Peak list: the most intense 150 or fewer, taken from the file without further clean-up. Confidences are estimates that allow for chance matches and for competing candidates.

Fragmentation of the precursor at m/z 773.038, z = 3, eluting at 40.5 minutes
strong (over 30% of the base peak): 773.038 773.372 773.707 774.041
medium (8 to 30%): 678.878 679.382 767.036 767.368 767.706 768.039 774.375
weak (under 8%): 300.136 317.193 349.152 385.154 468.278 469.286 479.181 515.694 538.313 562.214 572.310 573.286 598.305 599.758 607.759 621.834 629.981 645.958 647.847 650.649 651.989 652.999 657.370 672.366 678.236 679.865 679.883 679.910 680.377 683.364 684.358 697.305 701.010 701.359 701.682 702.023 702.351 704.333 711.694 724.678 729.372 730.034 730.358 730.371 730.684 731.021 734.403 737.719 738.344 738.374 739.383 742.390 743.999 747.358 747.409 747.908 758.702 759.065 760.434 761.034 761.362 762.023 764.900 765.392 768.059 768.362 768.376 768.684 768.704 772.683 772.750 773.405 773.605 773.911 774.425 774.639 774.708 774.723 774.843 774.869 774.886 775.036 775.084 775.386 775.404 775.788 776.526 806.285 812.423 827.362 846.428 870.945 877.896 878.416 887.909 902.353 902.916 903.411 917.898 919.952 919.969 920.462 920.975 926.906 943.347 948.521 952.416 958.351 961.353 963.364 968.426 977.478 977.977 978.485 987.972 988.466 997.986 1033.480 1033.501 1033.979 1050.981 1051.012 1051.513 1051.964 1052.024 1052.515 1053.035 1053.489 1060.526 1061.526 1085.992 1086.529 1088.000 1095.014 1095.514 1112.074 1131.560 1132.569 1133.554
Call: ESFDTDEHPRPQSTIETLSK
Confidence in the match: strong
Modified residues: none | Molecular formula: C98H153N27O38 | Monoisotopic mass: 2316.0870 Da | Cleavages seen: 7 of 19 | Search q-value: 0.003 | Residues whose order the peaks leave open: E1-S2, T5-E7, P9-R10, P11-S19
Ion assignments: 773.372 [precursor+++ M+1], 773.707 [precursor+++ M+2], 773.038 [precursor+++], 774.041 [precursor+++ M+3], 767.368 [precursor-H2O+++ M+1], 767.036 [precursor-H2O+++], 767.706 [precursor-H2O+++ M+2], 678.878 [y12++], 768.039 [precursor-H2O+++ M+3], 679.382 [y12++ M+1], 747.409 [y13++], 977.977 [y17++ M+1], 679.883 [y12++ M+2], 1051.012 [y18++], 977.478 [y17++], 1051.513 [y18++ M+1], 701.010 [y18+++], 747.908 [y13++ M+1], 651.989 [y17+++], 562.214 [b5-H2O], 943.347 [b8-H2O], 961.353 [b8], 479.181 [b4], 806.285 [b7-H2O], 1033.979 [b18-NH3++], 919.969 [y16++], 1085.992 [b19++], 607.759 [b10++], 978.485 [y17++ M+2], 920.462 [y16++ M+1], 1033.480 [b18-H2O++], 621.834 [y11-NH3++], 926.906 [b16-NH3++]

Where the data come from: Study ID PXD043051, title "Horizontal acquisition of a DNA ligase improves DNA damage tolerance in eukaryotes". This one is from Adineta vaga. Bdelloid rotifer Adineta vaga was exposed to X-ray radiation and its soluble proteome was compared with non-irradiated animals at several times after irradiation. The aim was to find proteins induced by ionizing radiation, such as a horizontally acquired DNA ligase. Soluble protein extraction by Dounce lysis, dialysis, FASP tryptic digestion, nanoUHPLC (C18 25 cm) on timsTOF Pro (Bruker) nanoLC-MS/MS. Cleavage enzyme: trypsin. What were the spectra measured on? timsTOF Pro.